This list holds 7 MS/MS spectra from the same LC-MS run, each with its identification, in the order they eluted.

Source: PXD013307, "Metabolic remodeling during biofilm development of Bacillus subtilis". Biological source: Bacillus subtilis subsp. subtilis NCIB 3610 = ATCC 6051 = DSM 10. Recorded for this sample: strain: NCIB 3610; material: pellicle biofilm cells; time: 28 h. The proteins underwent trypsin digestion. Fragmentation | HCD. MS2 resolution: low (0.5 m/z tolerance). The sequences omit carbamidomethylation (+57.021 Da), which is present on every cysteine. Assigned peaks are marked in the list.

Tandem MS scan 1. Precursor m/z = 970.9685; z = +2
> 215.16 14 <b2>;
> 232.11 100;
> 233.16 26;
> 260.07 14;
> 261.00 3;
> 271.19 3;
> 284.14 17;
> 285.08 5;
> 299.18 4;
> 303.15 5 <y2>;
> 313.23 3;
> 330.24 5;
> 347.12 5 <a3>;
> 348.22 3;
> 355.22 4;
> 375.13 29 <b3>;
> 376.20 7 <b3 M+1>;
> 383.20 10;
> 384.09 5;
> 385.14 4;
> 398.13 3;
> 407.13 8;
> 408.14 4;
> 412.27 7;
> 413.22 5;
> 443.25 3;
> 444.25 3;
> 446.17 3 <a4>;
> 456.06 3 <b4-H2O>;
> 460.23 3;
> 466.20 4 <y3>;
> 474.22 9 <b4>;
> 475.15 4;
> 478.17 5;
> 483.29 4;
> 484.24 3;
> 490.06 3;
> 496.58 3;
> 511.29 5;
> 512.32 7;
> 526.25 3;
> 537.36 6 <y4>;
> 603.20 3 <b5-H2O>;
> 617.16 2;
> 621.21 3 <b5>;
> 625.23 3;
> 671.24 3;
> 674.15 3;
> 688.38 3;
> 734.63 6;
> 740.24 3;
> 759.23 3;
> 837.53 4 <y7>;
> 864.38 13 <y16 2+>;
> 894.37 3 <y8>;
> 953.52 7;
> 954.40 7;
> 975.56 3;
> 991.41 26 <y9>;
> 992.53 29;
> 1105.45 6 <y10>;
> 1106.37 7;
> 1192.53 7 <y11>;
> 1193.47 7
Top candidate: TICVFAGSNPGGNEAYKR
Confidence: very high, 99%
Formula: C83H129N25O27S
Calculated mass: 1939.9210 Da
Backbone bonds with an ion: 12 of 17
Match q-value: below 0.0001
Order not fixed by the main ion series: T1-I2, A6-G7, G12-E14, K17-R18

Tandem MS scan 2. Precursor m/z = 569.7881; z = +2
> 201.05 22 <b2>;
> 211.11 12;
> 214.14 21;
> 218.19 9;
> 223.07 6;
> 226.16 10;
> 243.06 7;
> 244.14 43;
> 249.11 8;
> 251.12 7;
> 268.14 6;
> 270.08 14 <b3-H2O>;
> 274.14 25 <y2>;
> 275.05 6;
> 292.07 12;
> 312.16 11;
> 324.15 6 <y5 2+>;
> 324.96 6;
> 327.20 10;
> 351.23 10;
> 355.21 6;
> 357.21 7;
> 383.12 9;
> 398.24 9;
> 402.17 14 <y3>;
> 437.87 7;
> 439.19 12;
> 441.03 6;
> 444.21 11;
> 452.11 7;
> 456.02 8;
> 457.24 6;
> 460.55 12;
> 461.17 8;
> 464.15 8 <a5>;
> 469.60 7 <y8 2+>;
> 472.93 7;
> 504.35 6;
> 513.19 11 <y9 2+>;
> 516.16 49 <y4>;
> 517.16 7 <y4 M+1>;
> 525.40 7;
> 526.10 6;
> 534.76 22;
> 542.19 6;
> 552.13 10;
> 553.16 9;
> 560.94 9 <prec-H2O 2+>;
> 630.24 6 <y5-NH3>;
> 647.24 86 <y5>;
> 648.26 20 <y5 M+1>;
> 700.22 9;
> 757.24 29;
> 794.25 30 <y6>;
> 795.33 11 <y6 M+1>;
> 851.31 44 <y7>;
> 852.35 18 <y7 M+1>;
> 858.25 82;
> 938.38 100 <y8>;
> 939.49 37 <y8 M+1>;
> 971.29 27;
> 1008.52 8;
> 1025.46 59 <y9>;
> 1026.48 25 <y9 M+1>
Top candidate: LSSGFMNQVR
Confidence: very high, 99%
Formula: C48H79N15O15S
Calculated mass: 1137.5601 Da
Backbone bonds with an ion: 8 of 9
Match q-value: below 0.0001
Order not fixed by the main ion series: V9-R10

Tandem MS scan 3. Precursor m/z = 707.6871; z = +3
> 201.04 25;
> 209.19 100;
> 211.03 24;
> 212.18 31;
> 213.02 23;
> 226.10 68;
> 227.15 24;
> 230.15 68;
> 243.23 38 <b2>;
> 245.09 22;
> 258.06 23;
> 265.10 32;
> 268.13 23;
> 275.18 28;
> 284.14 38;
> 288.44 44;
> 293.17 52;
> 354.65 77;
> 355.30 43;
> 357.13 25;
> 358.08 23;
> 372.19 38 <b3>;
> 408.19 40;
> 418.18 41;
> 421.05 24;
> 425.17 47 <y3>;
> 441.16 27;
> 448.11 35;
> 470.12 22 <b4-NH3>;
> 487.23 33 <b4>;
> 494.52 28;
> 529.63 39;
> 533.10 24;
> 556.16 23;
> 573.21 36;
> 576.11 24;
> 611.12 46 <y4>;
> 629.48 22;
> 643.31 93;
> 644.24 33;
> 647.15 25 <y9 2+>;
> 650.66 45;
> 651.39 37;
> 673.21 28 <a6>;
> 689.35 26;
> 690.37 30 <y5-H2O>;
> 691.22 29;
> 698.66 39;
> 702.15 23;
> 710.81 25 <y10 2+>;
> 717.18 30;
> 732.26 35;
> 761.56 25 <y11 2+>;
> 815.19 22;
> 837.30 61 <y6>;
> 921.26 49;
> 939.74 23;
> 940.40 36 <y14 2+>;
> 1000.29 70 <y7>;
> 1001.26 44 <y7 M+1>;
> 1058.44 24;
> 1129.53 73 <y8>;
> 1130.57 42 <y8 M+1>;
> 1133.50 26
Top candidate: NKEDITKYEYEPWHLR
Confidence: very high, 99%
Formula: C97H141N25O29
Calculated mass: 2120.0327 Da
Backbone bonds with an ion: 11 of 15
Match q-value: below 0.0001
Order not fixed by the main ion series: N1-K2, E11-P12, H14-R16

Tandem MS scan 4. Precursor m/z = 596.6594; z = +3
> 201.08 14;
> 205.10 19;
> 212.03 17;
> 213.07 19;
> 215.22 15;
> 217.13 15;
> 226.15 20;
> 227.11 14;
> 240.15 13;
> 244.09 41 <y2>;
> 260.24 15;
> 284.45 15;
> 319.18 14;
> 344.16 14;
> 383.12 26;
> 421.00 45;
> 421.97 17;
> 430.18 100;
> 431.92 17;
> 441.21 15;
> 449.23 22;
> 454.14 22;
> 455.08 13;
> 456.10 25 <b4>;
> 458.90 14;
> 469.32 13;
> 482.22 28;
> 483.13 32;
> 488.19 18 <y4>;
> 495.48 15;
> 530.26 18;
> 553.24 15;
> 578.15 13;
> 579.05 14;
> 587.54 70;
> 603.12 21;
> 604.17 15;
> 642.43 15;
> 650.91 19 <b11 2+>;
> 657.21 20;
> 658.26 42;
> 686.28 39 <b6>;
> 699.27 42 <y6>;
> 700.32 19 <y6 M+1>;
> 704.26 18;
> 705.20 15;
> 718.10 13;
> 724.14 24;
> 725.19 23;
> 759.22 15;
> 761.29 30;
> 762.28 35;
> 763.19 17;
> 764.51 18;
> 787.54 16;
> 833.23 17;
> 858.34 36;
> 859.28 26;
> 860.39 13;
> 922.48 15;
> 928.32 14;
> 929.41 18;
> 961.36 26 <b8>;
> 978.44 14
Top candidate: REIGMVFQKPNPFPK
Confidence: very high, 98%
Formula: C83H130N22O20S
Calculated mass: 1786.9552 Da
Backbone bonds with an ion: 6 of 14
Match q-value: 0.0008
Order not fixed by the main ion series: R1-G4, M5-V6, F7-Q8, P10-N11, P12-F13, P14-K15

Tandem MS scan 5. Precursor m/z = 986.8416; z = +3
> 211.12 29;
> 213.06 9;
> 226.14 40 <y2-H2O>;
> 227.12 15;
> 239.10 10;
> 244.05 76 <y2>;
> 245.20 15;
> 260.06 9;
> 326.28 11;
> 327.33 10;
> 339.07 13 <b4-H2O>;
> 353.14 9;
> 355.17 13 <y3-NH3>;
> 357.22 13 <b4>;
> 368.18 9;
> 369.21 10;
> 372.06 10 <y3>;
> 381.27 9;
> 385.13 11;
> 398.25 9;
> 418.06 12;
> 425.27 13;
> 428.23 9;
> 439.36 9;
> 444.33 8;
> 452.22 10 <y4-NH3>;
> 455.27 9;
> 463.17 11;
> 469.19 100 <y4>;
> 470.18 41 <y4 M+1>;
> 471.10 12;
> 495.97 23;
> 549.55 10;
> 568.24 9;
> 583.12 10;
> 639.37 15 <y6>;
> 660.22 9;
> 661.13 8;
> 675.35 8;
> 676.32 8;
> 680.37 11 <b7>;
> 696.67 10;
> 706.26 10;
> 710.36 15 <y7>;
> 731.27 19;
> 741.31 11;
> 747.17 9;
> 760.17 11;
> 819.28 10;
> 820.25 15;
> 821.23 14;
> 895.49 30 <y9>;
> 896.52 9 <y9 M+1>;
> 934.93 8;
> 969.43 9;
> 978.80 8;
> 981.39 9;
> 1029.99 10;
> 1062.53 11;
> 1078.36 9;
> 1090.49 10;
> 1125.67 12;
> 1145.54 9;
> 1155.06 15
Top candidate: GIADPLIGSVHDPIYQGAGAMGQAGIPQPK
Confidence: high, 90%
Formula: C131H208N36O40S
Calculated mass: 2957.5069 Da
Backbone bonds with an ion: 8 of 29
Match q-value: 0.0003
Order not fixed by the main ion series: G1-D4, P5-I7, G8-M21, G22-Q23, G25-I26, P29-K30

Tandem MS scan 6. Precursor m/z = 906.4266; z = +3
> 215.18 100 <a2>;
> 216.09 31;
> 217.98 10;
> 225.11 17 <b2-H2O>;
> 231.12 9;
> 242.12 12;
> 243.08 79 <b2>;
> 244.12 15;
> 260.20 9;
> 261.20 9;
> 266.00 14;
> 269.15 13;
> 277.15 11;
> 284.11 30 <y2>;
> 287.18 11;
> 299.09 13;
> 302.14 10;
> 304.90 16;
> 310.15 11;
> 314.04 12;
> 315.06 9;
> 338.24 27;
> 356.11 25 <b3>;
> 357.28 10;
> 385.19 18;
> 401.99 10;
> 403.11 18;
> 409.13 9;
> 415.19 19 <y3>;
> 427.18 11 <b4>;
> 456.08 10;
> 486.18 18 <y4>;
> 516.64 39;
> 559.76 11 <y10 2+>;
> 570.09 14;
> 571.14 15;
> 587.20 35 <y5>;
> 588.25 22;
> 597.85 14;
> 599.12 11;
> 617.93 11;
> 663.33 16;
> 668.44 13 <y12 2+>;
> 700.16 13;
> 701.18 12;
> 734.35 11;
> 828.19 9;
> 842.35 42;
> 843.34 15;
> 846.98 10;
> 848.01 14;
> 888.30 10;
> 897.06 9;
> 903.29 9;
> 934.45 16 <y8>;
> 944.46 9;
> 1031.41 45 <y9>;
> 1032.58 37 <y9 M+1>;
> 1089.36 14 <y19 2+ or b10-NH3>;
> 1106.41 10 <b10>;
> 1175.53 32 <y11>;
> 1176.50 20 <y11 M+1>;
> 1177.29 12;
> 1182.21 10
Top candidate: ELIANTDADYYICGSPSFITAMHK
Confidence: very high, 99%
Formula: C120H181N29O39S2
Calculated mass: 2716.2513 Da
Backbone bonds with an ion: 13 of 23
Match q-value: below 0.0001
Order not fixed by the main ion series: E1-L2, N5-Y10, Y11-I12, S17-I19, H23-K24

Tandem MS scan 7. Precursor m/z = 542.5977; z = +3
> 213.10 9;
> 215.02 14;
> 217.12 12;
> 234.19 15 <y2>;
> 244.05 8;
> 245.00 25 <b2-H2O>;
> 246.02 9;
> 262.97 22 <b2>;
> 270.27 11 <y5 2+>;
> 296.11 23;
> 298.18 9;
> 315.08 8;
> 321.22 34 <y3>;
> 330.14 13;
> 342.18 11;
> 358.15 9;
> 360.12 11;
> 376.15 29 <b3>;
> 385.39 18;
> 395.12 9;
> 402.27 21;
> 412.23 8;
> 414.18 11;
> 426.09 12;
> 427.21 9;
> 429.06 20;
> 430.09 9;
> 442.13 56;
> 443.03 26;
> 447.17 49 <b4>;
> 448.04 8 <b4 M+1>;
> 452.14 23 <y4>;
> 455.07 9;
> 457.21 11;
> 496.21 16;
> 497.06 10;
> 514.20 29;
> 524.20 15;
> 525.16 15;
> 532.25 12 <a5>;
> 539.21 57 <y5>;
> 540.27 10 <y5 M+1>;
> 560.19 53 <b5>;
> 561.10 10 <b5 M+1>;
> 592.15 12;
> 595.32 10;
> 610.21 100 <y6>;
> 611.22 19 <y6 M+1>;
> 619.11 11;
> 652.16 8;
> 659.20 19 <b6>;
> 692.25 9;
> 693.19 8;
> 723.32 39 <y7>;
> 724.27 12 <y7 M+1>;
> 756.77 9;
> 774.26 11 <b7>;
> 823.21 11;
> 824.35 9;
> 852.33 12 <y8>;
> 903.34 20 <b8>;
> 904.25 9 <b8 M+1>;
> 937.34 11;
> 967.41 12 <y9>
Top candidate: DM[Oxidation]LALVDELASMSSK
Confidence: very high, 99%
Formula: C67H116N16O26S2
Calculated mass: 1624.7688 Da
Backbone bonds with an ion: 12 of 14
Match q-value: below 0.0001
Order not fixed by the main ion series: D1-M2, S14-K15